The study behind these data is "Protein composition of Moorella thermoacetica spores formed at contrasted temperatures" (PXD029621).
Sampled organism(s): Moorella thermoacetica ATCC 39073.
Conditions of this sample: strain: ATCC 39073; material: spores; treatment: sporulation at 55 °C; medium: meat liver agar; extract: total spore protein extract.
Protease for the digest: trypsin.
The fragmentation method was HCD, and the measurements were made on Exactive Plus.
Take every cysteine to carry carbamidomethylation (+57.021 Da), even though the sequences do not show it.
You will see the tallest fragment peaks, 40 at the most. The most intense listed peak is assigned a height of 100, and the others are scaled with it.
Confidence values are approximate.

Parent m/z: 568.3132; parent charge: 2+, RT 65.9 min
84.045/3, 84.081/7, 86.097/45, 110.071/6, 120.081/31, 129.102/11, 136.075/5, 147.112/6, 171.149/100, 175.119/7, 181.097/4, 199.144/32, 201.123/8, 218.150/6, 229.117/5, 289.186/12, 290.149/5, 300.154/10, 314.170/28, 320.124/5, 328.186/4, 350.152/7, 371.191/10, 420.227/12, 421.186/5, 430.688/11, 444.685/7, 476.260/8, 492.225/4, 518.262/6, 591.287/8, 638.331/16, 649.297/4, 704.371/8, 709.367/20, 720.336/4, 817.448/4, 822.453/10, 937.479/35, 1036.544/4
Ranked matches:
* VVDLAAFMAAK [99%]
Modified residues: none
Elemental formula: C52H86N12O14S
Share of listed intensity explained: 82%
Order taken from the database: A6-F7
Ion assignments:
imm(K-NH3) 84.081
imm(L/I) 86.097
imm(F) 120.081
y1-H2O 129.102
y1 147.112
a2 171.149
b2 199.144
y2-NH3 201.123
y2 218.150
internal-DL 229.117
y3 289.186
internal-AAF 290.149
internal-DLA 300.154
b3 314.170
internal-VDL 328.186
internal-AFM 350.152
internal-DLAA 371.191
y4 420.227
internal-AAFM 421.186
y6 638.331
y7 709.367
y8 822.453
y9 937.479
y10 1036.544
Further peaks fit a co-eluting peptide: DGFLLDGFPR (2+, m/z 568.79): y1 175.119, b3 320.124, y4 476.260, y5 591.287, y6 704.371